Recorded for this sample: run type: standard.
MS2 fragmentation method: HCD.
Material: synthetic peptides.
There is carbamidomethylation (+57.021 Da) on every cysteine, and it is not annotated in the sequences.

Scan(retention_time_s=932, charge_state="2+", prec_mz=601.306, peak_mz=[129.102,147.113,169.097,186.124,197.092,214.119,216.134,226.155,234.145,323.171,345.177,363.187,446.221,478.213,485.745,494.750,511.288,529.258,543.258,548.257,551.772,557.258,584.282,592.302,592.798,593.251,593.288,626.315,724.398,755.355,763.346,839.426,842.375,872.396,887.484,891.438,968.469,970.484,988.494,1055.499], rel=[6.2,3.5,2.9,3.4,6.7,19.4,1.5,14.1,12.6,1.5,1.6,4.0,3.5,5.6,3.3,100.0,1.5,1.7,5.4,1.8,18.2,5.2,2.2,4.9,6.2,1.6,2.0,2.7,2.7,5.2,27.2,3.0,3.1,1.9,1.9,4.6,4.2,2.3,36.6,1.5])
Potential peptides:
1. VNPKGLDDESK | 0.99
Modifications: none | Monoisotopic mass: 1200.5986 Da | Share of listed intensity explained: 91% | Bond coverage: 8 of 10 | Measured neutral mass: 1200.597 Da
Matched peaks: y1-H2O (129.102), y1 (147.113), a2 (186.124), b2-NH3 (197.092), b2 (214.119), y2-H2O (216.134), internal-PK (226.155), y2 (234.145), y3-H2O (345.177), y3 (363.187), y8^2 (446.221), y4 (478.213), y9-H2O^2 (485.745), y9^2 (494.750), internal-PKGLD (511.288), y10-NH3^2 (543.258), y10^2 (551.772), prec-H2O^2 (592.302), prec-NH3^2 (592.798), internal-PKGLDD (626.315), b7 (724.398), y7 (763.346), b8 (839.426), y8 (891.438), b9 (968.469), y9-H2O (970.484), y9 (988.494), b10 (1055.499)